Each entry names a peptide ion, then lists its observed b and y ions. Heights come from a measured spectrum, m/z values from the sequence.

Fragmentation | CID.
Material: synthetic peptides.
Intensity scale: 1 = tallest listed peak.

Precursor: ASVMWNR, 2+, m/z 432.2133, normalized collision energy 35
peak 159.076 I=0.10 b(2)+
peak 175.119 I=0.03 y(1)+
peak 258.145 I=0.17 b(3)+
peak 289.162 I=0.13 y(2)+
peak 353.179 I=0.60 y(5)++
peak 389.185 I=0.33 b(4)+
peak 396.695 I=0.07 y(6)++
peak 475.241 I=0.83 y(3)+
peak 575.265 I=0.07 b(5)+
peak 606.282 I=1.00 y(4)+
peak 705.350 I=0.43 y(5)+

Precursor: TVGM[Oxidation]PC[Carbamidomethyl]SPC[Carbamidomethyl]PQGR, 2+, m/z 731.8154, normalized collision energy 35
peak 232.140 I=0.02 y(2)+
peak 258.145 I=0.07 b(3)+
peak 360.199 I=0.03 y(3)+
peak 405.180 I=0.17 b(4)+
peak 457.252 I=0.20 y(4)+
peak 529.729 I=0.26 y(9)++
peak 603.247 I=0.05 y(10)++
peak 617.282 I=0.02 y(5)+
peak 631.757 I=0.31 y(11)++
peak 662.264 I=0.04 b(6)+
peak 681.292 I=0.02 y(12)++
peak 714.335 I=0.34 y(6)+
peak 749.296 I=0.03 b(7)+
peak 801.367 I=0.10 y(7)+
peak 846.348 I=0.01 b(8)+
peak 961.398 I=0.02 y(8)+
peak 1006.379 I=0.16 b(9)+
peak 1058.451 I=1.00 y(9)+
peak 1231.490 I=0.02 b(11)+
peak 1262.507 I=0.04 y(11)+

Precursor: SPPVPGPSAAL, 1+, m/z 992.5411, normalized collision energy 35
peak 458.261 I=0.04 y(5)+
peak 612.335 I=1.00 y(7)+
peak 711.404 I=0.01 y(8)+
peak 790.409 I=0.06 b(9)+
peak 808.456 I=0.09 y(9)+
peak 861.446 I=0.11 b(10)+
peak 905.509 I=0.03 y(10)+

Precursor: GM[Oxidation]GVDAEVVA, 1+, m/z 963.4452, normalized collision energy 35
peak 476.181 I=0.03 b(5)+
peak 547.218 I=0.02 b(6)+
peak 603.298 I=0.02 y(6)+
peak 676.261 I=0.11 b(7)+
peak 759.388 I=0.02 y(8)+
peak 775.329 I=0.57 b(8)+
peak 874.398 I=1.00 b(9)+

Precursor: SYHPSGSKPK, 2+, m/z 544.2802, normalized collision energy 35
peak 244.166 I=0.07 y(2)+
peak 251.103 I=0.02 b(2)+
peak 350.703 I=0.05 y(7)++
peak 372.261 I=0.01 y(3)+
peak 388.162 I=0.54 b(3)+
peak 419.233 I=0.51 y(8)++
peak 459.293 I=0.01 y(4)+
peak 471.227 I=0.02 b(9)++
peak 485.214 I=0.02 b(4)+
peak 500.764 I=0.02 y(9)++
peak 516.314 I=0.03 y(5)+
peak 572.246 I=0.02 b(5)+
peak 603.346 I=0.06 y(6)+
peak 700.399 I=1.00 y(7)+
peak 716.300 I=0.02 b(7)+
peak 837.458 I=0.04 y(8)+
peak 844.395 I=0.10 b(8)+

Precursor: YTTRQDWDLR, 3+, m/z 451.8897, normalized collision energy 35
peak 175.119 I=0.25 y(1)+
peak 202.119 I=0.01 y(3)++
peak 261.637 I=0.01 b(4)++
peak 265.118 I=0.19 b(2)+
peak 288.203 I=0.54 y(2)+
peak 295.158 I=0.03 y(4)++
peak 325.666 I=0.01 b(5)++
peak 352.672 I=0.03 y(5)++
peak 366.166 I=0.03 b(3)+
peak 383.180 I=0.09 b(6)++
peak 403.230 I=0.18 y(3)+
peak 416.701 I=0.18 y(6)++
peak 476.220 I=0.09 b(7)++
peak 494.752 I=0.06 y(7)++
peak 522.267 I=0.03 b(4)+
peak 533.733 I=0.25 b(8)++
peak 545.275 I=1.00 y(8)++
peak 589.309 I=0.12 y(4)+
peak 590.275 I=0.06 b(9)++
peak 595.799 I=0.66 y(9)++
peak 650.326 I=0.01 b(5)+
peak 704.336 I=0.03 y(5)+
peak 765.353 I=0.03 b(6)+

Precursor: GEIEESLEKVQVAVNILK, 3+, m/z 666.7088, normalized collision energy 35
peak 244.166 I=0.01 y(4)++
peak 260.197 I=0.03 y(2)+
peak 300.155 I=0.08 b(3)+
peak 373.281 I=0.04 y(3)+
peak 378.753 I=0.05 y(7)++
peak 429.198 I=0.10 b(4)+
peak 442.782 I=0.15 y(8)++
peak 487.324 I=0.14 y(4)+
peak 492.316 I=0.11 y(9)++
peak 508.251 I=0.21 b(9)++
peak 556.364 I=0.32 y(10)++
peak 557.785 I=0.18 b(10)++
peak 558.241 I=0.32 b(5)+
peak 586.392 I=0.39 y(5)+
peak 620.885 I=0.41 y(11)++
peak 621.814 I=0.85 b(11)++
peak 645.273 I=0.15 b(6)+
peak 657.429 I=1.00 y(6)+
peak 671.348 I=0.02 b(12)++
peak 677.427 I=0.26 y(12)++
peak 706.867 I=0.33 b(13)++
peak 720.943 I=0.75 y(13)++
peak 756.498 I=0.89 y(7)+
peak 758.357 I=0.19 b(7)+
peak 785.464 I=0.68 y(14)++
peak 813.423 I=0.07 b(15)++
peak 849.985 I=0.78 y(15)++
peak 869.965 I=0.13 b(16)++
peak 884.556 I=0.50 y(8)+
peak 887.399 I=0.21 b(8)+
peak 906.527 I=0.37 y(16)++
peak 926.507 I=0.28 b(17)++
peak 971.049 I=0.01 y(17)++
peak 983.625 I=0.05 y(9)+
peak 1015.494 I=0.21 b(9)+
peak 1114.563 I=0.22 b(10)+
peak 1242.621 I=0.06 b(11)+

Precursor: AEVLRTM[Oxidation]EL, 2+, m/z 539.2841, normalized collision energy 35
peak 201.087 I=0.41 b(2)+
peak 261.145 I=0.07 y(2)+
peak 300.155 I=0.35 b(3)+
peak 408.180 I=0.10 y(3)+
peak 409.215 I=0.07 b(7)++
peak 413.239 I=0.12 b(4)+
peak 439.244 I=0.60 y(7)++
peak 473.737 I=1.00 b(8)++
peak 503.766 I=0.04 y(8)++
peak 509.228 I=0.31 y(4)+
peak 569.341 I=0.40 b(5)+
peak 665.329 I=0.53 y(5)+
peak 670.388 I=0.10 b(6)+
peak 778.413 I=0.65 y(6)+
peak 817.424 I=0.39 b(7)+
peak 877.481 I=0.63 y(7)+
peak 946.466 I=0.16 b(8)+

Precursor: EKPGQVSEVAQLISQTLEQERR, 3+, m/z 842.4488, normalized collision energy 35
peak 331.220 I=0.01 y(2)+
peak 750.910 I=0.01 y(12)++
peak 786.429 I=0.04 y(13)++
peak 835.963 I=0.03 y(14)++
peak 900.484 I=0.04 y(15)++
peak 944.000 I=0.26 y(16)++
peak 993.534 I=0.16 y(17)++
peak 1057.564 I=0.04 y(18)++
peak 1086.074 I=0.08 y(19)++
peak 1134.601 I=1.00 y(20)++
peak 1176.114 I=0.02 b(21)++

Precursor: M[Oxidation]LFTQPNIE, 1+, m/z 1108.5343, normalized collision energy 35
peak 375.187 I=0.02 y(3)+
peak 408.195 I=0.24 b(3)+
peak 472.240 I=0.73 y(4)+
peak 509.243 I=0.08 b(4)+
peak 600.299 I=0.08 y(5)+
peak 637.301 I=0.65 b(5)+
peak 701.346 I=0.16 y(6)+
peak 734.354 I=0.02 b(6)+
peak 848.397 I=0.21 b(7)+
peak 961.481 I=1.00 b(8)+

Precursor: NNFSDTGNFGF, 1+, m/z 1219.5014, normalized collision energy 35
peak 376.162 I=0.03 b(3)+
peak 463.194 I=0.01 b(4)+
peak 484.219 I=0.02 y(4)+
peak 541.241 I=0.02 y(5)+
peak 578.221 I=0.04 b(5)+
peak 642.288 I=0.17 y(6)+
peak 679.268 I=0.16 b(6)+
peak 736.290 I=0.08 b(7)+
peak 757.315 I=0.13 y(7)+
peak 844.347 I=0.27 y(8)+
peak 850.333 I=0.24 b(8)+
peak 991.416 I=0.23 y(9)+
peak 997.401 I=1.00 b(9)+
peak 1054.422 I=0.34 b(10)+
peak 1105.458 I=0.08 y(10)+

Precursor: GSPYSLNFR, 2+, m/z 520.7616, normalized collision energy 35
peak 405.177 I=0.01 b(4)+
peak 436.230 I=0.02 y(3)+
peak 448.735 I=1.00 y(7)++
peak 492.209 I=0.02 b(5)+
peak 549.314 I=0.02 y(4)+
peak 605.293 I=0.01 b(6)+
peak 636.346 I=0.04 y(5)+
peak 799.410 I=0.02 y(6)+
peak 896.462 I=0.02 y(7)+

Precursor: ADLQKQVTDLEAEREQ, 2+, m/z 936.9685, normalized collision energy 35
peak 300.155 I=0.03 b(3)+
peak 428.214 I=0.08 b(4)+
peak 432.220 I=0.02 y(3)+
peak 495.230 I=0.03 y(8)++
peak 500.259 I=0.02 b(9)++
peak 545.754 I=0.05 y(9)++
peak 556.309 I=0.07 b(5)+
peak 656.841 I=0.03 b(12)++
peak 659.318 I=0.02 y(11)++
peak 684.367 I=0.15 b(6)+
peak 721.362 I=0.03 b(13)++
peak 723.365 I=0.14 y(12)++
peak 783.436 I=0.38 b(7)+
peak 787.394 I=0.05 y(13)++
peak 799.413 I=0.07 b(14)++
peak 843.936 I=1.00 y(14)++
peak 863.934 I=0.41 b(15)++
peak 874.427 I=0.04 y(7)+
peak 884.484 I=0.05 b(8)+
peak 901.450 I=0.17 y(15)++
peak 999.511 I=0.05 b(9)+
peak 1090.501 I=0.21 y(9)+
peak 1112.595 I=0.01 b(10)+
peak 1189.570 I=0.14 y(10)+
peak 1312.674 I=0.01 b(12)+
peak 1317.628 I=0.18 y(11)+
peak 1441.717 I=0.02 b(13)+
peak 1445.723 I=0.06 y(12)+
peak 1597.818 I=0.11 b(14)+
peak 1726.861 I=0.02 b(15)+

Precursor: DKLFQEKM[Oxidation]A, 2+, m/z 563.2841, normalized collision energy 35
peak 237.090 I=0.23 y(2)+
peak 244.129 I=0.17 b(2)+
peak 252.644 I=0.03 b(4)++
peak 357.213 I=0.30 b(3)+
peak 365.185 I=0.20 y(3)+
peak 494.228 I=0.23 y(4)+
peak 504.282 I=0.33 b(4)+
peak 505.771 I=0.77 y(8)++
peak 518.760 I=0.53 b(8)++
peak 622.286 I=0.23 y(5)+
peak 632.340 I=0.10 b(5)+
peak 761.383 I=0.27 b(6)+
peak 769.355 I=0.90 y(6)+
peak 882.439 I=0.73 y(7)+
peak 889.478 I=1.00 b(7)+